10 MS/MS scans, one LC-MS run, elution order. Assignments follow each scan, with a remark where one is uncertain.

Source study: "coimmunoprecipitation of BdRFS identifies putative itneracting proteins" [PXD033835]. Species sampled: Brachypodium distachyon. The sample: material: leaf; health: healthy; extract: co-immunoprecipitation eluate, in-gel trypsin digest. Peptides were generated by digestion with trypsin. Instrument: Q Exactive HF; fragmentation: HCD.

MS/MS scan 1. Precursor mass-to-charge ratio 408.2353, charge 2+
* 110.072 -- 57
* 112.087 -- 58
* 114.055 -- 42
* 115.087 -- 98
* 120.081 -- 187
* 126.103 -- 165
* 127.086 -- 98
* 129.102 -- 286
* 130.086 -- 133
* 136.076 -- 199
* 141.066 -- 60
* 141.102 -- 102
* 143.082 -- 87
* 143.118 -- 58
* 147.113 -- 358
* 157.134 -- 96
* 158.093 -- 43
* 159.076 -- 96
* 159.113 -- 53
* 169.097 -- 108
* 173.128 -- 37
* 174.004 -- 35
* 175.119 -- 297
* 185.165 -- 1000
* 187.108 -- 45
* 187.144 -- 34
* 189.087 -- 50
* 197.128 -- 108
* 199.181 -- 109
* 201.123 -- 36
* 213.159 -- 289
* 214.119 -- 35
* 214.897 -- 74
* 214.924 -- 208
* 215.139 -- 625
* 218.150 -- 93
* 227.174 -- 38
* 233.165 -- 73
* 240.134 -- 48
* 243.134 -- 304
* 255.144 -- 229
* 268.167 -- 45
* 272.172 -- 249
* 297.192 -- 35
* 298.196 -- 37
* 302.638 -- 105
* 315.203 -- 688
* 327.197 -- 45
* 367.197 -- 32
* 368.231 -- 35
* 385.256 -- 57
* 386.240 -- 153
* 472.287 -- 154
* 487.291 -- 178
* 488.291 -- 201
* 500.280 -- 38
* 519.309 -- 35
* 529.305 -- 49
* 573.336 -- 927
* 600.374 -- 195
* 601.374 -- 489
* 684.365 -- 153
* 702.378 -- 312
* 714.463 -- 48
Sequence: IETSIPR, very high, 98%
PTMs: none | Molecular formula: C35H62N10O12 | Backbone bonds with an ion: 6 of 6 | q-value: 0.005
Matched peaks: Imm-R-NH3 = 112.087 | y1-NH3 = 158.093 | y1 = 175.119 | a2 = 215.139 | b2 = 243.134 | y2-NH3 = 255.144 | y2 = 272.172 | y3-NH3 = 368.231 | y3 = 385.256 | y4 = 472.287 | y5 = 573.336 | y6-H2O = 684.365 | y6 = 702.378

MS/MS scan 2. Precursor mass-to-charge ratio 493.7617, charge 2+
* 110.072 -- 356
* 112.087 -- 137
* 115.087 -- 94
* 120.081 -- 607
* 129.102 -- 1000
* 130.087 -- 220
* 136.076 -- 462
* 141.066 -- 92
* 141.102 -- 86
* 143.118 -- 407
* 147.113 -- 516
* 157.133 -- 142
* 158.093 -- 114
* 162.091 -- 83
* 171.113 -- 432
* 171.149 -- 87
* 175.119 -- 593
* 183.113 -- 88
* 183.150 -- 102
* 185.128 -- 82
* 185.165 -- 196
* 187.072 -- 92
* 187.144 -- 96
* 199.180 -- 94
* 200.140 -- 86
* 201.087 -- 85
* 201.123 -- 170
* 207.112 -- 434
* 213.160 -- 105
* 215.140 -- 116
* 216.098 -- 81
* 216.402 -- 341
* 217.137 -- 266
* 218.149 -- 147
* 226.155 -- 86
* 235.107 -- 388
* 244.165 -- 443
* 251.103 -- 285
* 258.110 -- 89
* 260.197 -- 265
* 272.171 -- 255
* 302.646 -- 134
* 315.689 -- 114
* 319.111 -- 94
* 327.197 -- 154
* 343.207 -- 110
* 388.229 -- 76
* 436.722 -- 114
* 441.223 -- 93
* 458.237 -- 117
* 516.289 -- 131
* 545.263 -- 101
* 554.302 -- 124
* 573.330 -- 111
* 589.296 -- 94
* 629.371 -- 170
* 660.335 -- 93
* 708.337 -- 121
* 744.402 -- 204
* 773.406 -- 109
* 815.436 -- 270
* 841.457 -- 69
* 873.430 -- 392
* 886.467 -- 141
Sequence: IGDQSELPK, high, 85%
PTMs: none | Molecular formula: C42H71N11O16 | Backbone bonds with an ion: 4 of 8 | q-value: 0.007
Matched peaks: y1-H2O = 129.102 | y1-NH3 = 130.087 | a2 = 143.118 | y1 = 147.113 | b2 = 171.113 | y2-H2O = 226.155 | y2 = 244.165 | y8 = 873.430

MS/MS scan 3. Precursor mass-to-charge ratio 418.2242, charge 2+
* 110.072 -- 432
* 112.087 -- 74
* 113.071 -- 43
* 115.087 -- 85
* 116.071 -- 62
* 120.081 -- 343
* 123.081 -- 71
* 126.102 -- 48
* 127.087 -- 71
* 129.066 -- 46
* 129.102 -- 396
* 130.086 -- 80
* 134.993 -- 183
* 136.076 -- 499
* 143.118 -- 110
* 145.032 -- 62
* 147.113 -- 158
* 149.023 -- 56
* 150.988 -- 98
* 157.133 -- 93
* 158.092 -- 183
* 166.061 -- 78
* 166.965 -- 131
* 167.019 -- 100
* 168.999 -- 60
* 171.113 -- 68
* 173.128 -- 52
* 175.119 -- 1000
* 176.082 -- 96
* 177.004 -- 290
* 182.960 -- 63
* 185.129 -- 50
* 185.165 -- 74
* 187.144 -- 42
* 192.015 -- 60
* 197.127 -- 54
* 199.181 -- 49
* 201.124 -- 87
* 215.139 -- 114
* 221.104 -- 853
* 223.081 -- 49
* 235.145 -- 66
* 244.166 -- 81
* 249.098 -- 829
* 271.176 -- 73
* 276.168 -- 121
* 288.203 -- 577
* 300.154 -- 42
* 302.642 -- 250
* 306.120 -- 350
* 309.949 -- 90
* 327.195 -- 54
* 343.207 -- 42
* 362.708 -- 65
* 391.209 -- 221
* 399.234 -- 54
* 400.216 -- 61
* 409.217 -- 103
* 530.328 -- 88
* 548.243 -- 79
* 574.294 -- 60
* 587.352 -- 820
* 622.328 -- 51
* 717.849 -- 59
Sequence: (pyro)-QHGIEIR, moderate, 65%
Matched peaks: Imm-H = 110.072 | Imm-R-NH3 = 112.087 | internal-GI-CO = 143.118 | y1-NH3 = 158.092 | internal-GI = 171.113 | y1 = 175.119 | a2 = 221.104 | b2 = 249.098 | y2-NH3 = 271.176 | y2 = 288.203 | internal-GIE = 300.154 | b3 = 306.120 | y6++ = 362.708 | y3-H2O = 399.234 | y3-NH3 = 400.216 | parent-H2O++ = 409.217 | y4 = 530.328 | b5 = 548.243 | y5 = 587.352

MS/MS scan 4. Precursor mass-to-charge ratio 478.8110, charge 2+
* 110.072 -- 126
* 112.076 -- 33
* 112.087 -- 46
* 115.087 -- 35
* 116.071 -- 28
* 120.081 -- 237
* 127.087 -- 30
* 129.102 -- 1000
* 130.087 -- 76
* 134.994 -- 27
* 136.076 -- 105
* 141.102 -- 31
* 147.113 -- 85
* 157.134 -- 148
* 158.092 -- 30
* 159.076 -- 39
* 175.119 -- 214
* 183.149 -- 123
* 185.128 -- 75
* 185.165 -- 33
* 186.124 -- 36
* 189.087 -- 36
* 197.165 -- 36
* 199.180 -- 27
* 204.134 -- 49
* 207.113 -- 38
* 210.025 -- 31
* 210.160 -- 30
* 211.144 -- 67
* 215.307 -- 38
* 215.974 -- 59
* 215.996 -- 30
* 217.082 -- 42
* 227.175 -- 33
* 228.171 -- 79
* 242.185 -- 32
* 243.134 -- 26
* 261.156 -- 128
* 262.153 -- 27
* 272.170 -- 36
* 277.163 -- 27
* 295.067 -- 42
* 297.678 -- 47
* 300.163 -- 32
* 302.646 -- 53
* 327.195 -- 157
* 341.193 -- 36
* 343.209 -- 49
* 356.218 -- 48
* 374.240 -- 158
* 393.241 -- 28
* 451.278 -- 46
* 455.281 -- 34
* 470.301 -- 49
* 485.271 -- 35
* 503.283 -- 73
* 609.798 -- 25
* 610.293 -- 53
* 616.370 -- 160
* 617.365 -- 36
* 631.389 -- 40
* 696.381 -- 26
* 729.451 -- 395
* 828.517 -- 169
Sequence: KVLENLIK, high, 90%
PTMs: none | Molecular formula: C44H81N11O12 | Backbone bonds with an ion: 5 of 7 | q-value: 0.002
Matched peaks: y1-H2O = 129.102 | y1-NH3 = 130.087 | y1 = 147.113 | b2-H2O = 210.160 | b2-NH3 = 211.144 | b2 = 228.171 | y2-H2O = 242.185 | y6-H2O++ = 356.218 | b4 = 470.301 | y5 = 616.370 | y6 = 729.451 | y7 = 828.517

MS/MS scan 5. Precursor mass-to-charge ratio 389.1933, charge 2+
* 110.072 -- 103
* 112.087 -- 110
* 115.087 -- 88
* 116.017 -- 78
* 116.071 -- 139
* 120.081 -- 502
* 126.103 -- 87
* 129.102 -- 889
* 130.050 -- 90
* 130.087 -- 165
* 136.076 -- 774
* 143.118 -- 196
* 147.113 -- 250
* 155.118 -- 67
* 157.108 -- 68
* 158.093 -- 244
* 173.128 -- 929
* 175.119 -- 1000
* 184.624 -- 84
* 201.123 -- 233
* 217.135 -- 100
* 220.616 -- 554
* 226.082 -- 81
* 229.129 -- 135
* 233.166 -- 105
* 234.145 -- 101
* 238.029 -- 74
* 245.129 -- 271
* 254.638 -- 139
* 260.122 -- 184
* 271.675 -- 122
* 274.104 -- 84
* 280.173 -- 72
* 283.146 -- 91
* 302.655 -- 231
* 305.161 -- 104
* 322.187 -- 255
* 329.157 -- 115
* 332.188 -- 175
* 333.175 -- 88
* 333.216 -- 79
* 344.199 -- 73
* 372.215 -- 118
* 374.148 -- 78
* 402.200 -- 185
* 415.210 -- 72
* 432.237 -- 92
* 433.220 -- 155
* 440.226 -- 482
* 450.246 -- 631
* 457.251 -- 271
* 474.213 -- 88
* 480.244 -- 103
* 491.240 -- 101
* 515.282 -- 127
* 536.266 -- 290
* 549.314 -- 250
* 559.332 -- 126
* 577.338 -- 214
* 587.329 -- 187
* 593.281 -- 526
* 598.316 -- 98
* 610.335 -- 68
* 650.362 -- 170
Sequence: unidentified

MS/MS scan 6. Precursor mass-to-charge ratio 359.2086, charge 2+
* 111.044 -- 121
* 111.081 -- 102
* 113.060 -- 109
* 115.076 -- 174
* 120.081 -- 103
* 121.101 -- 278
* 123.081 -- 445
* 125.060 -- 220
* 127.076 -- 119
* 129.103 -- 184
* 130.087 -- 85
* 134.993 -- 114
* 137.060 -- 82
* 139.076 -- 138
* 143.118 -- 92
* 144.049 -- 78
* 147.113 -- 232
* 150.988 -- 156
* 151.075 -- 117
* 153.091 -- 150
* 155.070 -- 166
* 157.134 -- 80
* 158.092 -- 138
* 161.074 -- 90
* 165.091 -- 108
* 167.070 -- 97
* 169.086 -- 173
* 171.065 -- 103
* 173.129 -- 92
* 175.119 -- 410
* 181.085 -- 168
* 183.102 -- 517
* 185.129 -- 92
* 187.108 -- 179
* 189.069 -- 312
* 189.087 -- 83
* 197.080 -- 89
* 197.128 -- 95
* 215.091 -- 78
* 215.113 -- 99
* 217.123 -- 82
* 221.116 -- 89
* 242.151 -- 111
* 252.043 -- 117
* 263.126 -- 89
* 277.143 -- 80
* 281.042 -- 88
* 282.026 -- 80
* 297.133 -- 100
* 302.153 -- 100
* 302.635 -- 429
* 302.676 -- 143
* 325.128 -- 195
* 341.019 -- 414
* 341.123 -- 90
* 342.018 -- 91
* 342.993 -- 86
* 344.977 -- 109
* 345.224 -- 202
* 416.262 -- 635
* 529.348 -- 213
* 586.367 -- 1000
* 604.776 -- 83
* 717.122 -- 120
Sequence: MGLGIAR, very low, 35%
Matched peaks: y1-NH3 = 158.092 | a2 = 161.074 | y1 = 175.119 | b2 = 189.069 | internal-GIA = 242.151 | b3 = 302.153 | y4 = 416.262 | y5 = 529.348 | y6 = 586.367

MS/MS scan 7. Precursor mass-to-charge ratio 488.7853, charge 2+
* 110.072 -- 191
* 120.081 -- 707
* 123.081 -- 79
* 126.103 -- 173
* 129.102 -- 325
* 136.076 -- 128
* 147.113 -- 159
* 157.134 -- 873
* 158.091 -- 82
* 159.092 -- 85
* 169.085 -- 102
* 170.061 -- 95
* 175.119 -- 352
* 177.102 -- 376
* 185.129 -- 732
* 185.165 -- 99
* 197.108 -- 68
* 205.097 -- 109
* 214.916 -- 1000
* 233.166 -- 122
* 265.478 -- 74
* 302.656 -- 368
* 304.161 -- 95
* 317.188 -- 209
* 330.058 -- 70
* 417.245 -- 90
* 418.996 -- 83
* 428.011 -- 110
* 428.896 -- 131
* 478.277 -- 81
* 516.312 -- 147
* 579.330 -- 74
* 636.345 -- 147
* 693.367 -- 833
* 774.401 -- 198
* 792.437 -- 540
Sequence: ALVGGTGVFR, very high, 98%
PTMs: none | Molecular formula: C44H73N13O12 | Backbone bonds with an ion: 6 of 9 | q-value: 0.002
Matched peaks: Imm-F = 120.081 | a2 = 157.134 | y1-NH3 = 158.091 | y1 = 175.119 | b2 = 185.129 | y4 = 478.277 | y5 = 579.330 | y6 = 636.345 | y7 = 693.367 | y8 = 792.437

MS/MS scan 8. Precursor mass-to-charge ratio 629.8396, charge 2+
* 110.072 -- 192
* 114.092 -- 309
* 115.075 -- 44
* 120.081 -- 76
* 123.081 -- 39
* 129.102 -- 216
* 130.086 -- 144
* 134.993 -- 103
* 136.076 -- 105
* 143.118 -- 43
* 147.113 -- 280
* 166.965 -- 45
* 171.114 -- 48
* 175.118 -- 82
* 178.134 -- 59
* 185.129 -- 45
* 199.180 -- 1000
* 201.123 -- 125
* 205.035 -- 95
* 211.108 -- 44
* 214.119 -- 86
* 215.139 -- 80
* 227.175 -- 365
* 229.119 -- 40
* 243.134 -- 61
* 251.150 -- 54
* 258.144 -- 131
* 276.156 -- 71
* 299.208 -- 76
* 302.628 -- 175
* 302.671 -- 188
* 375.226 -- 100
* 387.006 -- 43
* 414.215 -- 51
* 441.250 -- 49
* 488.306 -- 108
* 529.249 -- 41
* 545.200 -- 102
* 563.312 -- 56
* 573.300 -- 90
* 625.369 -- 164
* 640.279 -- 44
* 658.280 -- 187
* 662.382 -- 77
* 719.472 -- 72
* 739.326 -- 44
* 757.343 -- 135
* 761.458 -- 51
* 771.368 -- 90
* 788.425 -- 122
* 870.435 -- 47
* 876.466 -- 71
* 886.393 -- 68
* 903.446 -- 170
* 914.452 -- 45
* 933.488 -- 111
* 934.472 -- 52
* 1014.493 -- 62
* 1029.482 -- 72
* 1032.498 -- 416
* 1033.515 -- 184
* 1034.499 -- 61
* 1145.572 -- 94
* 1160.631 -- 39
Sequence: unidentified

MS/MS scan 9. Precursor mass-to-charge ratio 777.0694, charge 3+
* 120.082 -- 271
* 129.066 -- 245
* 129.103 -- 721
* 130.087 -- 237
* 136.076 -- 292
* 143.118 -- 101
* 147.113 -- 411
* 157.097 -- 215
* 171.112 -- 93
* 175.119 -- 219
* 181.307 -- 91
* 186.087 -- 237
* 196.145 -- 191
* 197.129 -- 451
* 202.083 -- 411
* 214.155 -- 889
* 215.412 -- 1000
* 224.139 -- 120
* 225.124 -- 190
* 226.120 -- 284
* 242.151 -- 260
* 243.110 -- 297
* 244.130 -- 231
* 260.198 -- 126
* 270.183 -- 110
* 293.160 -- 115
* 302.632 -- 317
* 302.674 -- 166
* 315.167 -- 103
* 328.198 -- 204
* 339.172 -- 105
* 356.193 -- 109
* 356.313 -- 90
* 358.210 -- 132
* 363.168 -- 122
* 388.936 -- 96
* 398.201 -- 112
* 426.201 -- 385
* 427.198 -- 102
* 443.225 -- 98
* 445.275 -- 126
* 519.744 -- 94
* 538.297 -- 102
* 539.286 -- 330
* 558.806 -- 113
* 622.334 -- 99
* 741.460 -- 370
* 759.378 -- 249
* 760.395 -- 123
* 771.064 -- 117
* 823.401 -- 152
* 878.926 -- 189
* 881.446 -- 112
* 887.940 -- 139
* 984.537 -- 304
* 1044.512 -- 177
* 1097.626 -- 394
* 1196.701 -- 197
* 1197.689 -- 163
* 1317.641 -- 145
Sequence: QISNLQQSISDAEQRGENALK, high, 90%
PTMs: none | Molecular formula: C95H161N31O37 | Backbone bonds with an ion: 8 of 20 | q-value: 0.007
Matched peaks: y1-H2O = 129.103 | y1-NH3 = 130.087 | y1 = 147.113 | a2 = 214.155 | b2-H2O = 224.139 | b2-NH3 = 225.124 | b2 = 242.151 | y2 = 260.198 | internal-ISN = 315.167 | internal-NLQ = 356.193 | b4-NH3 = 426.201 | b4 = 443.225 | y4 = 445.275 | b5-H2O = 538.297 | b5-NH3 = 539.286 | y14++ = 759.378 | parent-H2O+++ = 771.064 | y15++ = 823.401 | y16-NH3++ = 878.926 | b8-H2O = 881.446 | y19++ = 1044.512 | y12 = 1317.641

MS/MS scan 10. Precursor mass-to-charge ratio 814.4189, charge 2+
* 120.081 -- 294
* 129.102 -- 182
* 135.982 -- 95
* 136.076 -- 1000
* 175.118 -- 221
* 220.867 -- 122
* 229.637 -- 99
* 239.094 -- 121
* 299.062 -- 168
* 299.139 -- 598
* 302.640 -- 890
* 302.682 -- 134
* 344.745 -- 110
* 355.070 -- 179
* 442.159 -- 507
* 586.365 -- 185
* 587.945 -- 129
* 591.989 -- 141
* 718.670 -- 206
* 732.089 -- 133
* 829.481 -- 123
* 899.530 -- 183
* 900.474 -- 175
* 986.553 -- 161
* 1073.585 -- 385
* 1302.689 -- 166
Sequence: YYDLSSAEIGQLIR, high, 90%
PTMs: none | Molecular formula: C73H114N18O24 | Backbone bonds with an ion: 6 of 13 | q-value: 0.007
Matched peaks: Imm-Y = 136.076 | y1 = 175.118 | a2 = 299.139 | b3 = 442.159 | y5 = 586.365 | y8 = 899.530 | y9 = 986.553 | y10 = 1073.585